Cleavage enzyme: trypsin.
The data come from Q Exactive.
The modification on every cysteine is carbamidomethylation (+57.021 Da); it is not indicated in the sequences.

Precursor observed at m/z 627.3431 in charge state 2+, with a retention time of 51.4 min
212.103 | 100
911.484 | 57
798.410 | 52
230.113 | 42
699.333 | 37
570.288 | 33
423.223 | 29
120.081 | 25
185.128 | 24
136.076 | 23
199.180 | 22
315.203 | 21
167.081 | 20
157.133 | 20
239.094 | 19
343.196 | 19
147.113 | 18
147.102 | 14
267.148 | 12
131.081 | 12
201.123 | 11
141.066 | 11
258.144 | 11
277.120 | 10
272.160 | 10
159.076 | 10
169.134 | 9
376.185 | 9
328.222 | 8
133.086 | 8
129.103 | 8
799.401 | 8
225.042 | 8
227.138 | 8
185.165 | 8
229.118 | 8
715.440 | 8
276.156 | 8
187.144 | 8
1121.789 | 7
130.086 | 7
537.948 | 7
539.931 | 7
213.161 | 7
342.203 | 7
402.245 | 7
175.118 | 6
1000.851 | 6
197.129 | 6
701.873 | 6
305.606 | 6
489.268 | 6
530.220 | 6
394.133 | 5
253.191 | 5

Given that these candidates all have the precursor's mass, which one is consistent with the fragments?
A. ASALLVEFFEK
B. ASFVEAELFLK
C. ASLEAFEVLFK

A.

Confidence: 99%
Ions assigned:
120.081: imm F
129.103: y1-H2O
130.086: y1-NH3
131.081: a2
141.066: b2-H2O
147.113: y1
157.133: AL-CO internal
159.076: b2
185.128: AL internal
185.165: LV-CO internal
201.123: VE-CO internal
212.103: b3-H2O
213.161: LV internal
229.118: VE internal
230.113: b3
258.144: y2-H2O
272.160: SAL internal
276.156: y2
277.120: EF internal
315.203: a4
342.203: LVE internal
343.196: b4
376.185: VEF internal
423.223: y3
489.268: LVEF internal
570.288: y4
699.333: y5
911.484: y7